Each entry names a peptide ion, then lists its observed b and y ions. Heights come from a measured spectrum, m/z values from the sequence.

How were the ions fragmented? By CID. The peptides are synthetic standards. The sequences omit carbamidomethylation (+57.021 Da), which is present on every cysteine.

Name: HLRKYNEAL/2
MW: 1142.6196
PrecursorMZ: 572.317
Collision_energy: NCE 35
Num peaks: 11
251.15 70 b2
407.25 70 b3
471.25 360 b7++
503.79 50 y8++
506.77 999 b8++
535.35 40 b4
698.41 50 b5
737.38 30 y6
812.45 30 b6
893.48 80 y7
1006.57 40 y8

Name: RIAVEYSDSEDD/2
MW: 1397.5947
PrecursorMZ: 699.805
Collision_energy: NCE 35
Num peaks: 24
249.07 240 y2
270.19 40 b2
341.23 150 b3
366.71 10 b6++
378.11 50 y3
440.30 749 b4
465.15 150 y4
467.74 20 b8++
511.25 70 b9++
569.34 879 b5
575.77 120 b10++
580.17 160 y5
633.29 759 b11++
667.21 559 y6
732.40 999 b6
819.44 430 b7
830.27 500 y7
934.46 460 b8
959.31 420 y8
1021.49 330 b9
1058.38 120 y9
1129.42 60 y10
1150.54 809 b10
1265.56 20 b11

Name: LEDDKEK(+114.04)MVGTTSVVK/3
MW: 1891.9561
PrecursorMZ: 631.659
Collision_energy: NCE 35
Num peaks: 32
243.13 150 b2
246.18 20 y2
345.25 20 y3
346.20 10 y7++
358.16 40 b3
365.67 20 b6++
395.74 40 y8++
432.28 40 y4
461.26 60 y9++
473.19 50 b4
486.74 80 b7++
533.33 40 y5
552.26 200 b8++
582.33 70 y10++
601.28 50 b5
601.79 400 b9++
646.85 10 y11++
680.82 20 b11++
691.40 589 y7
710.90 40 y12++
730.33 80 b6
731.35 40 b12++
768.41 80 y13++
774.86 30 b13++
790.47 290 y8
824.40 20 b14++
825.92 999 y14++
873.93 90 b15++
890.44 170 y15++
921.51 90 y9
972.46 30 b7
1103.50 30 b8

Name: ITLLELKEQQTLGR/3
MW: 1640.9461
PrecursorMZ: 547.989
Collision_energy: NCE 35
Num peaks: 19
215.14 70 b2
328.22 30 b3
345.22 20 y3
441.31 50 b4
446.27 50 y4
470.79 30 b8++
480.27 90 y8++
534.82 30 b9++
536.81 150 y9++
570.35 30 b5
574.33 30 y5
598.85 30 b10++
601.33 410 y10++
649.37 40 b11++
657.87 430 y11++
683.43 40 b6
705.91 70 b12++
714.41 999 y12++
764.94 180 y13++

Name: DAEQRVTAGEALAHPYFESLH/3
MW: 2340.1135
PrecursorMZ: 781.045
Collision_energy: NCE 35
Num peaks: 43
269.16 24 y2
356.19 48 y3
444.17 12 b4
446.71 48 y7++
464.73 12 b9++
485.24 36 y4
515.24 83 y8++
529.25 59 b10++
550.76 48 y9++
564.77 131 b11++
600.27 48 b5
607.30 71 y10++
621.31 71 b12++
632.30 83 y5
642.82 71 y11++
656.83 95 b13++
699.34 83 b6
707.34 36 y12++
725.36 595 b14++
735.85 48 y13++
771.37 24 y14++
795.37 83 y6
800.39 59 b7
821.90 24 y15++
855.42 119 b16++
871.43 107 b8
892.42 999 y7
928.45 143 b9
949.48 12 y17++
993.47 452 b18++
1013.51 48 y18++
1029.48 428 y8
1036.99 440 b19++
1057.49 166 b10
1078.03 12 y19++
1093.53 999 b20++
1100.52 119 y9
1128.53 178 b11
1213.60 36 y10
1241.61 131 b12
1284.64 24 y11
1312.65 500 b13
1449.71 143 b14

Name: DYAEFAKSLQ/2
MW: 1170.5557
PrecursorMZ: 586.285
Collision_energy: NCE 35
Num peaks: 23
260.16 220 y2
279.10 290 b2
347.19 120 y3
347.20 30 y6++
350.13 230 b3
411.72 40 y7++
413.19 30 b7++
447.24 130 y8++
456.71 60 b8++
475.29 420 y4
479.18 450 b4
513.25 170 b9++
528.77 709 y9++
546.32 569 y5
626.25 300 b5
693.39 819 y6
697.28 380 b6
822.44 450 y7
825.38 130 b7
893.47 490 y8
912.41 110 b8
1025.49 999 b9
1056.54 160 y9

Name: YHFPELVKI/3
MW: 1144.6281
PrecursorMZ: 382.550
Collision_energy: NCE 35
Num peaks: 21
132.10 20 y1
180.14 30 y3++
236.68 320 y4++
260.20 100 y2
273.13 50 b4++
301.13 110 b2
337.65 989 b5++
349.73 30 y6++
359.27 999 y3
394.19 430 b6++
423.26 60 y7++
443.73 50 b7++
448.20 260 b3
472.35 909 y4
491.79 10 y8++
507.77 80 b8++
545.25 30 b4
601.39 30 y5
674.29 350 b5
787.38 20 b6
886.45 20 b7

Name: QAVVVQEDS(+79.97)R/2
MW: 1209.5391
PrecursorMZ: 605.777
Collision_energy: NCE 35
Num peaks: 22
175.12 60 y1
200.10 80 b2
299.17 210 b3
342.12 70 y2
357.63 40 y5++
398.24 190 b4
407.16 110 y6++
456.69 220 y7++
457.14 210 y3
497.31 340 b5
506.23 110 y8++
541.75 350 y9++
586.19 390 y4
625.37 40 b6
714.25 310 y5
754.41 80 b7
813.31 999 y6
869.44 70 b8
912.38 450 y7
1011.45 170 y8
1036.43 50 b9
1082.49 40 y9

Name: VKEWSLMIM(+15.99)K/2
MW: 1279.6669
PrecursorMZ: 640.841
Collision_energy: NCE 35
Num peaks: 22
228.17 210 b2
294.15 210 y2
357.21 263 b3
372.21 53 b6++
407.23 158 y3
437.73 53 b7++
462.74 53 y7++
494.27 473 b8++
527.26 315 y8++
538.27 315 y4
543.29 210 b4
567.79 315 b9++
591.31 526 y9++
630.32 473 b5
651.36 105 y5
738.39 368 y6
743.41 263 b6
874.45 210 b7
924.47 473 y7
987.53 210 b8
1053.51 999 y8
1134.57 263 b9

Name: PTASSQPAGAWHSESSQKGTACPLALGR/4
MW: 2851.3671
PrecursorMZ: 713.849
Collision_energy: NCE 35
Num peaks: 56
270.14 10 b3
313.70 10 y6++
357.18 30 b4
416.26 20 y4
444.21 10 b5
529.35 20 y5
554.61 50 y16+++
572.27 110 b6
596.28 40 b12++
600.30 90 y17+++
626.40 170 y6
632.29 30 b19+++
636.35 10 y12++
639.80 20 b13++
662.33 50 y18+++
665.98 30 b20+++
679.86 50 y13++
686.01 30 y19+++
689.66 50 b21+++
704.32 20 b14++
705.01 120 y20+++
723.38 50 y14++
728.69 10 y21+++
740.36 20 b8
743.00 30 b22+++
761.04 999 y22+++
775.35 10 b23+++
786.43 90 y7
787.90 80 y15++
791.35 30 b16++
797.38 10 b9
803.73 30 y23+++
813.04 20 b24+++
831.42 220 y16++
832.74 250 y24+++
836.72 30 b25+++
855.38 80 b17++
857.47 60 y8
861.75 380 y25+++
868.42 30 b10
874.42 50 b26+++
885.43 569 y26+++
893.43 10 b27+++
899.95 120 y17++
919.43 280 b18++
958.51 20 y9
992.99 60 y18++
998.46 10 b20++
1015.54 90 y10
1028.51 20 y19++
1054.50 20 b11
1057.02 40 y20++
1092.53 20 y21++
1114.00 20 b22++
1141.06 290 y22++
1143.63 40 y11

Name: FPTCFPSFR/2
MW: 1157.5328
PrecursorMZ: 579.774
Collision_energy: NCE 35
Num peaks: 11
245.13 50 b2
346.18 30 b3
407.19 10 y6++
409.22 30 y3
457.71 50 y7++
506.27 999 y4
653.34 310 y5
813.37 170 y6
914.42 260 y7
984.43 10 b8
1011.47 20 y8

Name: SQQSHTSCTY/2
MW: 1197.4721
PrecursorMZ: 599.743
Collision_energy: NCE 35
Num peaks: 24
182.08 110 y1
216.10 140 b2
283.13 460 y2
284.63 30 b5++
335.15 10 b6++
344.16 40 b3
378.67 10 b7++
428.17 30 y7++
431.19 30 b4
443.16 150 y3
458.68 110 b8++
492.20 60 y8++
509.21 999 b9++
530.19 50 y4
556.23 20 y9++
568.25 190 b5
631.24 100 y5
669.30 120 b6
756.33 260 b7
768.30 70 y6
855.33 150 y7
916.36 709 b8
983.39 270 y8
1017.41 220 b9

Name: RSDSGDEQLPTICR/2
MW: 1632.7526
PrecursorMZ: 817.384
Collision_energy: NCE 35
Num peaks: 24
244.14 10 b2
335.15 20 y2
359.17 250 b3
446.20 20 b4
448.23 20 y3
494.72 10 b9++
503.22 20 b5
618.25 789 b6
646.33 150 y5
730.33 30 b13++
747.29 160 b7
759.42 70 y6
875.35 80 b8
887.48 200 y7
988.43 260 b9
1016.52 999 y8
1131.55 20 y9
1186.53 40 b11
1188.57 30 y10
1275.60 430 y11
1299.62 60 b12
1390.63 40 y12
1459.65 60 b13
1477.66 70 y13